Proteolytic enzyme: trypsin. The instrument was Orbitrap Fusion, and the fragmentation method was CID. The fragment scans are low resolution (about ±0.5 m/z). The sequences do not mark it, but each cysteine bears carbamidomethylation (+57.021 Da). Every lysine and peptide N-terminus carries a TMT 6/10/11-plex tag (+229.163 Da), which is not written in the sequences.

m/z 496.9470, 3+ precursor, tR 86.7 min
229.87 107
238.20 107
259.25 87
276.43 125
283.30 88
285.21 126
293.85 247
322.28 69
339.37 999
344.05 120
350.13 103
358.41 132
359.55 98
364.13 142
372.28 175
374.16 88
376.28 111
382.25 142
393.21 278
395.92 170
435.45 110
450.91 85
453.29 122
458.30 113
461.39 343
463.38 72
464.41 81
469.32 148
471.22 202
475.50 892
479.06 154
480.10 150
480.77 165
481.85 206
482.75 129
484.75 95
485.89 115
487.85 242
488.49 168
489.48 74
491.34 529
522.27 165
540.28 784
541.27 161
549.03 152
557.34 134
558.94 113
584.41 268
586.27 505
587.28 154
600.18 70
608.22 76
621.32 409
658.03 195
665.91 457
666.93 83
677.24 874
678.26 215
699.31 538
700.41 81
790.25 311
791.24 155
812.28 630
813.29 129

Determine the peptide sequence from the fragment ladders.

The precursor ion (m/z 496.9470, charge 3+) has a neutral mass of 1487.819 Da.

y-ion series, C-terminus onward, starting at 19.018 (water plus a proton):
y2 322.28: +303.26 = a gap (could be F + R, or M(+15.99) + R, in either order)
y3 393.21: +70.93 = A
y4 540.28: +147.07 = F
y5 677.24: +136.96 = H
y6 790.25: +113.01 = L/I
MH+ - last y ion: 698.58 = a gap (residues unknown)

From a start of one proton (1.007), the b ions read from the N-terminal end:
b1 344.05: +343.04 = N with the terminal +229.16
b2 458.30: +114.25 = N
b3 586.27: +127.97 = Q
b4 699.31: +113.04 = L/I
b5 812.28: +112.97 = L/I

Partial sequence: NNQLLHFA[303.26]. L is written for L/I.

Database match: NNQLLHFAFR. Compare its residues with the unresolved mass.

FR weighs 303.170, for the gap of 303.26.
Calculated mass 1487.820 Da; observed 1487.819 Da.

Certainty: 0.99
Fragment annotation: 339.37 y5 2+, 475.50 b6 2+, 677.24 y5, 540.28 y4, 812.28 b5, 699.31 b4, 586.27 b3, 790.25 y6, 393.21 y3, 584.41 b8 2+, 678.26 y5 M+1, 658.03 b9 2+, 395.92 y6 2+, 541.27 y4 M+1, 791.24 y6 M+1, 587.28 b3 M+1, 549.03 b7 2+, 813.29 b5 M+1, 344.05 b1, 458.30 b2, 700.41 b4 M+1, 322.28 y2